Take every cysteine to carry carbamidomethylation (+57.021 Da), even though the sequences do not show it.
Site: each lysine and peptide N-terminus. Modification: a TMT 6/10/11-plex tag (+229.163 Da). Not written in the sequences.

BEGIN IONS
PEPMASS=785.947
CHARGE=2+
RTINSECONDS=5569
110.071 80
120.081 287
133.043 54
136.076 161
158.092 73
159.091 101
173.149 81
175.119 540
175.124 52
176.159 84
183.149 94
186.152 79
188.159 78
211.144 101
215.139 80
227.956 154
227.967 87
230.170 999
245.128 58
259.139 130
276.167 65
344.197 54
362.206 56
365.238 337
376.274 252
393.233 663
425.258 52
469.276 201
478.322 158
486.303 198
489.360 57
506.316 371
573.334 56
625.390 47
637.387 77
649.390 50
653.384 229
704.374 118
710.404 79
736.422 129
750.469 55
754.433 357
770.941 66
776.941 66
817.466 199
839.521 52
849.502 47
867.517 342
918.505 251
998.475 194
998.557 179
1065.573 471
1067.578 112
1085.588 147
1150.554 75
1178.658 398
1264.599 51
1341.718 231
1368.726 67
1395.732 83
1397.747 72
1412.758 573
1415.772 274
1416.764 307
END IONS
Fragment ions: y1 = 175.119; y2 = 276.167; y4 = 486.303; y5 = 573.334; y6 = 704.374; y7 = 817.466; y8 = 918.505; y9 = 1065.573; y10 = 1178.658; b1 = 393.233; b2 = 506.316; b3 = 653.384; b4 = 754.433; b5 = 867.517; b6 = 998.557; b7 = 1085.588; y1-NH3 = 158.092; y2-NH3 = 259.139; y4-NH3 = 469.276; b4-H2O = 736.422; b5-H2O = 849.502; b7-H2O = 1067.578; a1 = 365.238; a2 = 478.322; a3 = 625.390; a5 = 839.521; precursor-H2O 2+ = 776.941; PL-CO internal = 183.149; PL internal = 211.144; TI internal = 215.139; IFT-H2O internal = 344.197; IFT internal = 362.206; imm F = 120.081; imm Y = 136.076; intact tag = 230.170
Ranked matches:
  YIFTIMSPLTR (firm, 99%)
Calculated mass: 1569.8792 Da
Intensity explained: 69%
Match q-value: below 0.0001

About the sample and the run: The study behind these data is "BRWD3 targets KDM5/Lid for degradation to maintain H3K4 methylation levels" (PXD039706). The sample derives from Drosophila melanogaster. Recorded for this sample: material: embryos; time: 18-24 h after egg laying; extract: anti-HA immunoprecipitation; mixed conditions: BRWD3-HA IP and Oregon-R control IP, 3 replicates each. Proteolysis: trypsin. Setup: Orbitrap Fusion, HCD.